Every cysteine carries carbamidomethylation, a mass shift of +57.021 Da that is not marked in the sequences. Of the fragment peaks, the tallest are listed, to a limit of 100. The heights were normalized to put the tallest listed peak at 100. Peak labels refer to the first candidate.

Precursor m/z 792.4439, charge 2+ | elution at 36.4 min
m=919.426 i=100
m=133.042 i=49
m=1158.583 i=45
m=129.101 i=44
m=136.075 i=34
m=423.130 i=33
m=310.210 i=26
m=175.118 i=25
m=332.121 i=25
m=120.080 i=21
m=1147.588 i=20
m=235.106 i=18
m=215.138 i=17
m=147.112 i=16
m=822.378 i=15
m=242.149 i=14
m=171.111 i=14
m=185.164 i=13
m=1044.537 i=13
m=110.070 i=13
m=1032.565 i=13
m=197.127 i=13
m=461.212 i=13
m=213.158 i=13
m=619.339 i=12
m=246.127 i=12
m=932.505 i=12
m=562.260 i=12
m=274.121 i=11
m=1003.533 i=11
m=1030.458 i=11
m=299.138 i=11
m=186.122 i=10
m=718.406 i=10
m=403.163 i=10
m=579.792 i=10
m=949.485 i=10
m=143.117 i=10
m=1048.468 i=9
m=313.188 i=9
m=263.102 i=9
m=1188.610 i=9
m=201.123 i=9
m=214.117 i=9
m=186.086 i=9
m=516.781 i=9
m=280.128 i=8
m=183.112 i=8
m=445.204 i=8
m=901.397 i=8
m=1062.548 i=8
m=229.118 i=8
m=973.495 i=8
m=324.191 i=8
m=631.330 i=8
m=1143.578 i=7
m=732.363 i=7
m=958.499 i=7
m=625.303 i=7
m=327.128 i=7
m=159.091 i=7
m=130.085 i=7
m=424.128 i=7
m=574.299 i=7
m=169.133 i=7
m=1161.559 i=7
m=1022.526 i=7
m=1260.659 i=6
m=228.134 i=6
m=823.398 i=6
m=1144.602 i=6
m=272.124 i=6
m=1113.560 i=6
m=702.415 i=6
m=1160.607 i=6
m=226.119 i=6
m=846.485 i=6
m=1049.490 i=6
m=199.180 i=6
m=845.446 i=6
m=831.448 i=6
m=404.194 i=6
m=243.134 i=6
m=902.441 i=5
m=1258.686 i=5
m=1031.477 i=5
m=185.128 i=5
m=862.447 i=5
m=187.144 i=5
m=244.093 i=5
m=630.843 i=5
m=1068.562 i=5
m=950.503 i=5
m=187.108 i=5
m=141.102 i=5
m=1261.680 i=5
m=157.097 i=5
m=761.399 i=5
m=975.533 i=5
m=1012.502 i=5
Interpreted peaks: y(1) (175.118); y(5) (574.299); y(7) (732.363); y(8) (845.446); y(9) (973.495); y(10) (1044.537); b(2) (213.158); a(2) (185.164)
Peptide: LVVEVAQLTGDNVAR
Assignment confidence: 0.90
Next best: none close
Mods: none | Elemental formula: C68H118N20O23 | Matched intensity: 8% | Backbone bonds with an ion: 7 of 14 | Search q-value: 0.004 | Stretches of unproven order: L1-V2, V3-V5, T9-G10, D11-A14

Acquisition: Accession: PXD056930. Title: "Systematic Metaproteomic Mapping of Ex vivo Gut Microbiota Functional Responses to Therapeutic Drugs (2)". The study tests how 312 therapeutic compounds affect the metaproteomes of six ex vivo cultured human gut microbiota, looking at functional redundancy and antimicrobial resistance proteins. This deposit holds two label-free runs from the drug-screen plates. Sample details: organism: human gut metagenome; material: feces (ex vivo cultured gut microbiota). The sample was digested using trypsin. Instrument and fragmentation method: Orbitrap Exploris 480, HCD.